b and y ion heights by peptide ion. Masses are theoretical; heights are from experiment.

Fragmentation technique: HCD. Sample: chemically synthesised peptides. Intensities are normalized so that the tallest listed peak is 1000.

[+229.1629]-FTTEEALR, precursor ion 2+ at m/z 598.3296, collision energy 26
175.119 1000 [y1]
288.203 40 [y2]
359.240 800 [y3]
377.239 360 [b1]
478.286 120 [b2]
488.283 610 [y4]
579.334 70 [b3]
617.325 60 [y5]
708.377 610 [b4]
718.373 140 [y6]
819.421 470 [y7]
837.419 940 [b5]
908.456 960 [b6]
1021.540 700 [b7]

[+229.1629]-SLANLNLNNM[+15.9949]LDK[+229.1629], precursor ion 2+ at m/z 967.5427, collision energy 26
317.202 150 [b1]
376.276 1000 [y1]
430.286 220 [b2]
491.303 150 [y2]
501.323 250 [b3]
604.387 100 [y3]
615.366 250 [b4]
728.450 310 [b5]
751.422 50 [y4]
809.445 20 [y12++]
842.493 230 [b6]
865.465 90 [y5]
955.577 210 [b7]
979.508 170 [y6]
1069.620 110 [b8]
1092.592 110 [y7]
1183.663 70 [b9]
1206.635 190 [y8]
1319.719 80 [y9]
1433.762 100 [y10]
1443.783 40 [b11]
1504.799 80 [y11]
1558.810 250 [b12]
1617.883 30 [y12]

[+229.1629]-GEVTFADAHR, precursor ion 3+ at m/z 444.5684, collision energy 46
156.593 20 [y2++]
175.119 360 [y1]
287.192 170 [b1]
312.178 60 [y2]
383.215 260 [y3]
416.234 1000 [b2]
498.242 80 [y4]
515.303 270 [b3]
569.279 80 [y5]
616.350 110 [b4]

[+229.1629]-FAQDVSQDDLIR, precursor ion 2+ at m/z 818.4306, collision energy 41
175.119 970 [y1]
288.203 120 [y2]
377.239 520 [b1]
401.287 810 [y3]
448.276 300 [b2]
516.314 590 [y4]
576.334 190 [b3]
631.341 60 [y5]
691.361 1000 [b4]
759.400 30 [y6]
790.430 230 [b5]
846.432 90 [y7]
877.462 90 [b6]
945.500 320 [y8]
1005.520 20 [b7]
1060.527 60 [y9]
1120.547 60 [b8]
1188.585 20 [y10]
1235.574 180 [b9]
1259.623 90 [y11]

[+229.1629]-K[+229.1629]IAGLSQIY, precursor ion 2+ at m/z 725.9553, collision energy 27
182.081 30 [y1]
295.165 60 [y2]
414.789 20 [b4++]
423.224 10 [y3]
471.331 80 [b5++]
514.847 90 [b6++]
578.876 990 [b7++]
587.428 30 [b1]
635.418 1000 [b8++]
700.512 20 [b2]
771.549 20 [b3]
828.571 10 [b4]
941.655 30 [b5]
1028.687 30 [b6]
1156.745 30 [b7]

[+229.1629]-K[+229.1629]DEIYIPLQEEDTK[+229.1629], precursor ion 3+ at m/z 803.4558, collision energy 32
351.731 100 [b2++]
376.276 80 [y1]
416.252 130 [b3++]
472.794 190 [b4++]
477.323 230 [y2]
489.751 30 [y6++]
546.293 10 [y7++]
554.326 1000 [b5++]
587.428 20 [b1]
592.350 140 [y3]
594.819 280 [y8++]
610.868 890 [b6++]
651.361 30 [y9++]
659.395 70 [b7++]
702.455 40 [b2]
715.937 90 [b8++]
721.393 150 [y4]
779.966 50 [b9++]
831.498 30 [b3]
844.487 30 [b10++]
850.436 200 [y5]
909.008 20 [b11++]
944.582 60 [b4]
966.522 20 [b12++]
978.494 120 [y6]
1091.578 70 [y7]
1107.645 180 [b5]
1188.631 440 [y8]
1220.729 220 [b6]
1301.715 10 [y9]
1430.866 10 [b8]
1464.778 10 [y10]

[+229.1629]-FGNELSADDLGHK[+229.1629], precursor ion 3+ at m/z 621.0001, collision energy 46
257.171 360 [y2++]
285.682 130 [y3++]
342.224 20 [y4++]
376.276 970 [y1]
377.239 180 [b1]
434.260 190 [b2]
513.335 240 [y2]
548.303 640 [b3]
570.356 330 [y3]
677.346 1000 [b4]
683.440 70 [y4]
790.430 170 [b5]
798.467 30 [y5]
877.462 80 [b6]
913.494 20 [y6]
948.499 20 [b7]
984.531 10 [y7]
1063.526 50 [b8]
1071.563 10 [y8]
1178.553 90 [b9]

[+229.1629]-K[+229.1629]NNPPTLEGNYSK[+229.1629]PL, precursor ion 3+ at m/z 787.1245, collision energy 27
229.155 255 [y2]
294.218 43 [b1++]
351.239 64 [b2++]
408.261 1000 [b3++]
456.787 468 [b4++]
505.313 43 [b5++]
555.837 425 [b6++]
586.413 149 [y3]
587.428 85 [b1]
612.379 468 [b7++]
673.445 404 [y4]
676.901 915 [b8++]
701.471 43 [b2]
705.411 532 [b9++]
762.433 532 [b10++]
772.930 788 [y12++]
815.514 532 [b3]
836.508 192 [y5]
843.964 234 [b11++]
887.480 85 [b12++]
950.551 106 [y6]
1007.572 319 [y7]
1066.109 149 [b13++]
1136.615 170 [y8]
1223.751 21 [b7]
1249.699 85 [y9]
1350.747 43 [y10]
1352.794 43 [b8]
1447.799 64 [y11]
1544.852 64 [y12]

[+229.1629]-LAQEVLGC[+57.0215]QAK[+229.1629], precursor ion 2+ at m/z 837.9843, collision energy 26
343.254 1000 [b1]
376.276 500 [y1]
414.291 500 [b2]
671.393 500 [b4]
770.461 500 [b5]
792.424 1000 [y5]
883.545 500 [b6]
905.508 500 [y6]
1332.714 500 [y10]

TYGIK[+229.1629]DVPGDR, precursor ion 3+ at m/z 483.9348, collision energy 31
175.119 90 [y1]
222.614 30 [y4++]
265.118 110 [b2]
322.140 90 [b3]
347.167 20 [y3]
444.220 590 [y4]
454.258 20 [b6++]
503.792 10 [b7++]
508.290 260 [y7++]
543.289 120 [y5]
564.832 60 [y8++]
593.343 1000 [y9++]
658.315 70 [y6]
674.875 60 [y10++]